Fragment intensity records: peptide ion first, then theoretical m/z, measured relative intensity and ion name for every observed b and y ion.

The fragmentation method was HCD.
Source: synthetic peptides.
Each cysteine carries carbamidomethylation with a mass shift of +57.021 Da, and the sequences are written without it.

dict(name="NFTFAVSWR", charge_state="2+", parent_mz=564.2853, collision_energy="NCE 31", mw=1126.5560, peak_list={175.119: (89, "y1"), 262.119: (366, "b2"), 274.153: (4, "y4++"), 361.198: (49, "y2"), 363.166: (118, "b3"), 383.206: (16, "y6++"), 433.730: (3, "y7++"), 448.230: (240, "y3"), 510.235: (4, "b4"), 547.299: (279, "y4"), 581.272: (15, "b5"), 618.336: (520, "y5"), 680.340: (3, "b6"), 765.404: (725, "y6"), 866.452: (999, "y7"), 1013.520: (20, "y8")})

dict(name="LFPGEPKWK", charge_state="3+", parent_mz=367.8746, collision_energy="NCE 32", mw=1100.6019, peak_list={147.113: (289, "y1"), 261.160: (140, "b2"), 279.674: (151, "y4++"), 333.192: (716, "y2"), 372.706: (34, "y6++"), 421.232: (884, "y7++"), 461.287: (109, "y3"), 494.766: (9, "y8++"), 558.340: (999, "y4"), 687.382: (73, "y5"), 744.404: (693, "y6"), 841.457: (48, "y7")})

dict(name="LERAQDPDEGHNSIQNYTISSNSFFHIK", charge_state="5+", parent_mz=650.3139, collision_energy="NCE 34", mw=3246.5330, peak_list={147.113: (302, "y1"), 243.134: (104, "b2"), 260.197: (207, "y2"), 299.669: (46, "b5++"), 357.182: (244, "b6++"), 389.716: (45, "y6++"), 397.256: (321, "y3"), 399.235: (80, "b3"), 446.737: (49, "y7++"), 463.222: (48, "b8++"), 470.272: (53, "b4"), 483.883: (68, "b13+++"), 490.253: (67, "y8++"), 533.769: (208, "y9++"), 544.324: (285, "y4"), 590.311: (92, "y10++"), 598.331: (159, "b5"), 602.279: (55, "b16+++"), 624.784: (144, "b11++"), 640.835: (79, "y11++"), 681.805: (299, "b12++"), 690.315: (70, "b18+++"), 691.393: (186, "y5"), 713.358: (999, "b6"), 722.367: (40, "y12++"), 725.321: (597, "b13++"), 778.425: (209, "y6"), 781.863: (280, "b14++"), 845.893: (258, "b15++"), 892.468: (155, "y7"), 902.914: (269, "b16++"), 925.437: (147, "b8"), 979.500: (210, "y8"), 1054.480: (65, "b9"), 1066.532: (549, "y9"), 1111.501: (84, "b10"), 1179.616: (98, "y10"), 1280.663: (84, "y11")})